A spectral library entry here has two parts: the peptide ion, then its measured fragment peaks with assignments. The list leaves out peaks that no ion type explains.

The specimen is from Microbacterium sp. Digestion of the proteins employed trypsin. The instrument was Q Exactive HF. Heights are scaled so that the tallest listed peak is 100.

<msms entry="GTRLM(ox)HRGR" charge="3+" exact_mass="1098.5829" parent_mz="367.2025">
<data>
<peak mz="86.10" intensity="100" ion="L/I immonium"/>
<peak mz="112.09" intensity="2" ion="R-NH3 immonium"/>
<peak mz="158.09" intensity="3" ion="b3(2+)"/>
<peak mz="159.08" intensity="10" ion="b2"/>
<peak mz="175.12" intensity="10" ion="y1"/>
<peak mz="232.14" intensity="3" ion="y2"/>
<peak mz="428.26" intensity="38" ion="b4"/>
</data>
</msms>
Confidence: 98%

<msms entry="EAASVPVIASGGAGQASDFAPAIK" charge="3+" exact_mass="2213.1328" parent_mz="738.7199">
<data>
<peak mz="159.11" intensity="5" ion="int(SV-CO)"/>
<peak mz="169.10" intensity="28" ion="int(AP)"/>
<peak mz="169.13" intensity="44" ion="int(VP-CO)"/>
<peak mz="173.09" intensity="10" ion="a2"/>
<peak mz="183.08" intensity="7" ion="b2-H2O"/>
<peak mz="186.09" intensity="9" ion="int(GQ)"/>
<peak mz="187.11" intensity="6" ion="int(SV)"/>
<peak mz="197.13" intensity="57" ion="int(VP)"/>
<peak mz="201.09" intensity="23" ion="b2"/>
<peak mz="240.14" intensity="5" ion="int(APA)"/>
<peak mz="254.11" intensity="7" ion="b3-H2O"/>
<peak mz="260.20" intensity="9" ion="y2"/>
<peak mz="272.12" intensity="8" ion="b3"/>
<peak mz="273.12" intensity="7" ion="int(ASGG)"/>
<peak mz="282.18" intensity="10" ion="int(PAI)"/>
<peak mz="310.21" intensity="22" ion="int(PVI)"/>
<peak mz="341.15" intensity="36" ion="b4-H2O"/>
<peak mz="359.15" intensity="9" ion="b4"/>
<peak mz="381.25" intensity="13" ion="int(PVIA)"/>
<peak mz="428.29" intensity="100" ion="y4"/>
<peak mz="440.21" intensity="27" ion="b5-H2O"/>
<peak mz="458.23" intensity="7" ion="b5"/>
<peak mz="499.32" intensity="19" ion="y5"/>
<peak mz="646.39" intensity="10" ion="y6"/>
<peak mz="761.42" intensity="9" ion="y7"/>
<peak mz="848.45" intensity="31" ion="y8"/>
<peak mz="919.49" intensity="25" ion="y9"/>
<peak mz="1104.56" intensity="16" ion="y11"/>
<peak mz="1232.64" intensity="6" ion="y13"/>
<peak mz="1376.67" intensity="6" ion="y15"/>
</data>
</msms>
Confidence: 99%

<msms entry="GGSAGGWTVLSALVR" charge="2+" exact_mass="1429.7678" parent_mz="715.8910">
<data>
<peak mz="159.09" intensity="37" ion="W immonium"/>
<peak mz="175.12" intensity="100" ion="y1"/>
<peak mz="184.07" intensity="63" ion="b3-H2O"/>
<peak mz="202.08" intensity="55" ion="b3"/>
<peak mz="255.11" intensity="50" ion="b4-H2O"/>
<peak mz="273.12" intensity="10" ion="b4"/>
<peak mz="274.19" intensity="11" ion="y2"/>
<peak mz="301.13" intensity="11" ion="int(GGW)"/>
<peak mz="369.15" intensity="9" ion="b6-H2O"/>
<peak mz="545.34" intensity="49" ion="y5"/>
<peak mz="658.43" intensity="50" ion="y6"/>
<peak mz="757.50" intensity="37" ion="y7"/>
<peak mz="858.54" intensity="73" ion="y8"/>
<peak mz="1044.61" intensity="10" ion="y9"/>
<peak mz="1101.64" intensity="16" ion="y10"/>
<peak mz="1158.66" intensity="14" ion="y11"/>
</data>
</msms>
Confidence: 99%